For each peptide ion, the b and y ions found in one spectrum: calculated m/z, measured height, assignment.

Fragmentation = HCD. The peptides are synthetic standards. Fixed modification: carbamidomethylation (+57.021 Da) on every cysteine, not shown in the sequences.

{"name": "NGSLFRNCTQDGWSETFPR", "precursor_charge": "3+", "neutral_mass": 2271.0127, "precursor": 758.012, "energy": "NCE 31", "peaks": [[172.072, 21, "b2"], [175.119, 67, "y1"], [259.104, 12, "b3"], [272.172, 21, "y2"], [520.288, 23, "y4"], [649.330, 24, "y5"], [736.362, 100, "y6"], [877.389, 18, "y14++"], [922.442, 21, "y7"], [950.923, 40, "y15++"], [979.463, 44, "y8"], [1007.465, 37, "y16++"], [1050.479, 14, "b9"], [1050.981, 15, "y17++"], [1079.492, 18, "y18++"], [1094.490, 39, "y9"], [1178.537, 9, "b10"], [1222.549, 12, "y10"], [1350.586, 10, "b12"]]}

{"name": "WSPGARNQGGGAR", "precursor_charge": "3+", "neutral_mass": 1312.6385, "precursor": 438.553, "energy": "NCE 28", "peaks": [[175.119, 6, "y1"], [274.119, 4, "b2"], [360.199, 2, "y4"], [408.215, 1, "y8++"], [417.220, 4, "y5"], [443.734, 3, "y9++"], [472.244, 19, "y10++"], [520.771, 100, "y11++"], [545.279, 1, "y6"], [564.287, 20, "y12++"], [943.482, 1, "y10"]]}

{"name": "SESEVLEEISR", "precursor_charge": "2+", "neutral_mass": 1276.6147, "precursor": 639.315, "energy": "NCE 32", "peaks": [[175.119, 6, "y1"], [217.082, 68, "b2"], [262.151, 11, "y2"], [304.114, 13, "b3"], [317.164, 1, "y5++"], [373.706, 1, "y6++"], [375.235, 10, "y3"], [423.240, 1, "y7++"], [433.157, 13, "b4"], [504.278, 21, "y4"], [532.225, 6, "b5"], [633.320, 55, "y5"], [645.309, 1, "b6"], [746.404, 100, "y6"], [845.473, 53, "y7"], [903.394, 1, "b8"], [974.515, 19, "y8"], [1061.547, 68, "y9"]]}

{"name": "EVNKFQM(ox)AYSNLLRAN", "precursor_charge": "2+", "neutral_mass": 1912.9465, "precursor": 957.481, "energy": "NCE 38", "peaks": [[133.061, 74, "y1"], [229.118, 100, "b2"], [343.161, 83, "b3"], [360.199, 69, "y3"], [471.256, 38, "b4"], [618.325, 48, "b5"], [700.410, 43, "y6"], [787.442, 86, "y7"], [950.505, 77, "y8"], [1021.543, 87, "y9"]]}

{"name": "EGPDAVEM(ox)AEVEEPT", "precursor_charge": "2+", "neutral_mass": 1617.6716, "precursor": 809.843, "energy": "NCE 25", "peaks": [[120.066, 4, "y1"], [217.118, 100, "y2"], [284.124, 1, "b3"], [346.161, 5, "y3"], [399.151, 1, "b4"], [470.188, 1, "b5"], [475.203, 1, "y4"], [569.257, 4, "b6"], [574.272, 2, "y5"], [698.299, 3, "b7"], [703.314, 1, "y6"], [845.335, 3, "b8"], [916.372, 4, "b9"], [1045.414, 9, "b10"], [1050.430, 1, "y9"], [1144.483, 10, "b11"], [1273.525, 8, "b12"], [1402.568, 23, "b13"]]}

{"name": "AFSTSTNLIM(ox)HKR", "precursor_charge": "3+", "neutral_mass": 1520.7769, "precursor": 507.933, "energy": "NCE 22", "peaks": [[175.119, 1, "y1"], [219.113, 12, "b2"], [294.158, 1, "y4++"], [303.214, 1, "y2"], [306.145, 2, "b3"], [350.700, 1, "y5++"], [407.242, 1, "y6++"], [440.273, 1, "y3"], [464.263, 1, "y7++"], [514.787, 2, "y8++"], [558.303, 7, "y9++"], [587.308, 1, "y4"], [608.827, 11, "y10++"], [652.343, 100, "y11++"], [700.392, 1, "y5"], [725.877, 4, "y12++"]]}

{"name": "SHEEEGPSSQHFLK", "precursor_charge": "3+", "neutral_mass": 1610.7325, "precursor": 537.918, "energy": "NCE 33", "peaks": [[147.113, 52, "y1"], [225.098, 100, "b2"], [260.197, 22, "y2"], [272.666, 4, "y4++"], [354.141, 26, "b3"], [380.211, 12, "y6++"], [383.654, 5, "b7++"], [407.265, 25, "y3"], [472.253, 34, "y8++"], [483.183, 25, "b4"], [500.764, 30, "y9++"], [544.324, 25, "y4"], [565.285, 7, "y10++"], [603.245, 27, "b11++"], [629.807, 8, "y11++"], [669.247, 71, "b6"], [676.779, 17, "b12++"], [694.328, 25, "y12++"], [733.321, 13, "b13++"], [759.415, 35, "y6"], [846.447, 39, "y7"], [1000.521, 9, "y9"]]}

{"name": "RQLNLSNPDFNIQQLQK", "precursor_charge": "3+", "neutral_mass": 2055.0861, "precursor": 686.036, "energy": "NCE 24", "peaks": [[147.113, 15, "y1"], [256.651, 4, "b4++"], [275.171, 10, "y2"], [285.167, 2, "b2"], [313.193, 6, "b5++"], [322.690, 1, "y5++"], [356.709, 3, "b6++"], [379.232, 3, "y6++"], [388.255, 10, "y3"], [398.251, 5, "b3"], [413.730, 3, "b7++"], [436.253, 2, "y7++"], [462.257, 1, "b8++"], [509.788, 6, "y8++"], [512.294, 19, "b4"], [516.314, 15, "y4"], [519.770, 6, "b9++"], [593.304, 7, "b10++"], [615.828, 74, "y10++"], [625.378, 19, "b5"], [644.373, 45, "y5"], [650.326, 12, "b11++"], [672.849, 7, "y11++"], [706.868, 17, "b12++"], [712.410, 23, "b6"], [716.365, 1, "y12++"], [757.457, 21, "y6"], [770.897, 2, "b13++"], [826.453, 100, "b7"], [834.926, 5, "b14++"], [871.500, 31, "y7"], [891.468, 5, "b15++"], [955.498, 3, "b16++"], [1018.568, 22, "y8"], [1038.533, 19, "b9"], [1133.595, 7, "y9"], [1185.601, 5, "b10"], [1230.648, 21, "y10"], [1299.644, 6, "b11"], [1344.691, 2, "y11"], [1412.728, 2, "b12"]]}